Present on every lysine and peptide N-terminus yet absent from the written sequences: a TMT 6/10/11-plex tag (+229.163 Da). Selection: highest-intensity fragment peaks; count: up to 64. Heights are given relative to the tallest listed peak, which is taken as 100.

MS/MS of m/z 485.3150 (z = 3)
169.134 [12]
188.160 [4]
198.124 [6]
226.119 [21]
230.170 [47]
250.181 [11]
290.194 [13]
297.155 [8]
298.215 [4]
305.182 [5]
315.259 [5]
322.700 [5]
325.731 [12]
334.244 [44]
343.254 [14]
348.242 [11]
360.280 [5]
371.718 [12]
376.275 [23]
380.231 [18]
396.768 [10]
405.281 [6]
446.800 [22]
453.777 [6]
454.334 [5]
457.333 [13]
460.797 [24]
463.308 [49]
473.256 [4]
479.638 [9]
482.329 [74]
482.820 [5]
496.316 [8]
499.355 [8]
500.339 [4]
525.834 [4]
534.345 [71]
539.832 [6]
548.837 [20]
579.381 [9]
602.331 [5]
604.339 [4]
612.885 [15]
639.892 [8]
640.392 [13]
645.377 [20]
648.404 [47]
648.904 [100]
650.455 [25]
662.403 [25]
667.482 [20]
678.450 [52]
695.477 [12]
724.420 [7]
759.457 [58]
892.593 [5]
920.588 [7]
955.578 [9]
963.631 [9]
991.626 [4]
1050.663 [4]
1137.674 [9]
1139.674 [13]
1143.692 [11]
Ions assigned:
198.12: PQ-CO internal
226.12: PQ internal
230.17: tag ion
250.18: b2++
290.19: b3-NH3++
297.16: PQA internal
315.26: a1
322.70: y4-H2O++
343.25: b1
348.24: b4++
371.72: y5-NH3++
376.28: y1
380.23: y5++
396.77: b5++
460.80: b6++
463.31: y2
479.64: precursor-NH3+++
482.33: b2-NH3
496.32: b7++
499.36: b2
534.35: y3
539.83: b8++
579.38: b3-NH3
645.38: y4-NH3
662.40: y4
667.48: a4
678.45: b4-NH3
695.48: b4
759.46: y5
892.59: a6
920.59: b6
955.58: y7
963.63: a7
991.63: b7
Proposed peptides:
#1 LRPVPQASK (90%)
Modifications: only the fixed ones
Theoretical neutral mass: 1452.9182 Da
Mass error: +3.4 ppm
Species: Drosophila melanogaster
Measured neutral mass: 1452.923 Da
Residues whose order the peaks leave open: P3-V4

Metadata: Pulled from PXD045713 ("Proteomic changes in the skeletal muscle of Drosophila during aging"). This one is from Drosophila melanogaster. Sample conditions: run type: fraction series; strain: w1118; material: thorax (skeletal muscle), male; mixed conditions: age 1 week and 8 weeks; fraction: 5. Protease used: trypsin. Mass spectrometer: Orbitrap Fusion. Fragmentation method: HCD.